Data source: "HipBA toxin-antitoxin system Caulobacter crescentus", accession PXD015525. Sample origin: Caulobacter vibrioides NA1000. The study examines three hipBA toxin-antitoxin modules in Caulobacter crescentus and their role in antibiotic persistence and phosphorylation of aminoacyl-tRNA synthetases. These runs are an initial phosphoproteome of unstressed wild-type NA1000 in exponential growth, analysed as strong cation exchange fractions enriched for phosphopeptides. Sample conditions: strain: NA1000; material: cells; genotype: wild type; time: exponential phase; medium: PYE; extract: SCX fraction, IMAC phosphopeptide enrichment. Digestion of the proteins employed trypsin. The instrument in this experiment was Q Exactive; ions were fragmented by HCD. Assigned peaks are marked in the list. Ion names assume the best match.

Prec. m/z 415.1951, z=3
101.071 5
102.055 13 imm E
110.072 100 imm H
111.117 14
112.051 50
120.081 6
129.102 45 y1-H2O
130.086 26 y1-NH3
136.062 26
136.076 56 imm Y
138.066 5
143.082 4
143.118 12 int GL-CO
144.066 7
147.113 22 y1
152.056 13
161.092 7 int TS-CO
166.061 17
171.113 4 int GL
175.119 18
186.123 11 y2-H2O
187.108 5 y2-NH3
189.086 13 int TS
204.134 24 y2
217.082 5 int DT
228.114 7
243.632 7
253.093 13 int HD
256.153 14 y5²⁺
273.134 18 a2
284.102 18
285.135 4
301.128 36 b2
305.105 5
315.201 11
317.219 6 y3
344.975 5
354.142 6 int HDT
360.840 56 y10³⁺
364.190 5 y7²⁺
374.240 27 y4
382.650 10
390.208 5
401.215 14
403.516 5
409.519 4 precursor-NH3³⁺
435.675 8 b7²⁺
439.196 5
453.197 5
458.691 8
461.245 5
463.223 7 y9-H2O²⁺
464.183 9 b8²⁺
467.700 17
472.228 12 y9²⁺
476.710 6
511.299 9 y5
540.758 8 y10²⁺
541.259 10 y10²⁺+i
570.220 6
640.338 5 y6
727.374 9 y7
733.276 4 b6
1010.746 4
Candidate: YHDTSEHGLGK
How sure: 0.99
Elemental formula: C53H78N16O19 | Mass error: +0.4 ppm | Share of listed intensity explained: 66% | Backbone bonds with an ion: 9 of 10 | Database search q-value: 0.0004 | Protein: Porin (CCNA_02741, A0A0H3CBE4) | Organism: Caulobacter vibrioides | Measured neutral mass: 1242.563 Da